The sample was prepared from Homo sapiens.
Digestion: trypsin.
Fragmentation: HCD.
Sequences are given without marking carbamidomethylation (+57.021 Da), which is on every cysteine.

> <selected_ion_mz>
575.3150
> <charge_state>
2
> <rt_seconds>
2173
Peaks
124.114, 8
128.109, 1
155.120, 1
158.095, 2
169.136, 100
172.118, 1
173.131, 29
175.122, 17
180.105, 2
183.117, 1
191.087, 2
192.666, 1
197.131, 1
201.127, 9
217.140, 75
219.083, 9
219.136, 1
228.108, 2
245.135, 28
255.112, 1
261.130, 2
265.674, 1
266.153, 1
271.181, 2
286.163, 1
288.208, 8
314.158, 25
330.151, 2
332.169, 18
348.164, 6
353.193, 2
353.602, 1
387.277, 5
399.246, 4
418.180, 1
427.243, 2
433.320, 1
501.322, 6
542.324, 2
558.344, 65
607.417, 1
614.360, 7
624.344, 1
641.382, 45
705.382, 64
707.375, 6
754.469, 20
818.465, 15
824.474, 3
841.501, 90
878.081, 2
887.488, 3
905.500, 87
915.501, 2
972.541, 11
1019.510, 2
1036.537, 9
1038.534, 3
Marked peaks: 158.095 (y1-NH3), 173.131 (internal SI-CO), 175.122 (y1), 183.117 (internal SI-H2O), 191.087 (internal MS-CO), 201.127 (internal SI), 217.140 (a2), 219.083 (internal MS), 245.135 (b2), 261.130 (internal IM[Oxidation]), 271.181 (y2-NH3), 288.208 (y2), 314.158 (b3-H2O), 330.151 (internal SIM[Oxidation]-H2O), 332.169 (b3), 348.164 (internal SIM[Oxidation]), 353.193 (y6^2), 387.277 (y3), 418.180 (internal M[Oxidation]GNV), 427.243 (b4-H2O), 501.322 (y4), 558.344 (y5), 641.382 (y6-CH4SO), 705.382 (y6), 754.469 (y7-CH4SO), 818.465 (y7), 841.501 (y8-CH4SO), 887.488 (y8-H2O), 905.500 (y8), 972.541 (y9-CH4SO), 1019.510 (y9-NH3), 1036.537 (y9)
Top candidate: LMSIM[Oxidation]GNVLR
Confidence: 0.99
PTMs: oxidation on M5
Molecular formula: C48H88N14O14S2
Error: +9.4 ppm
Neutral mass: 1148.615 Da
Residues the ladder does not order: none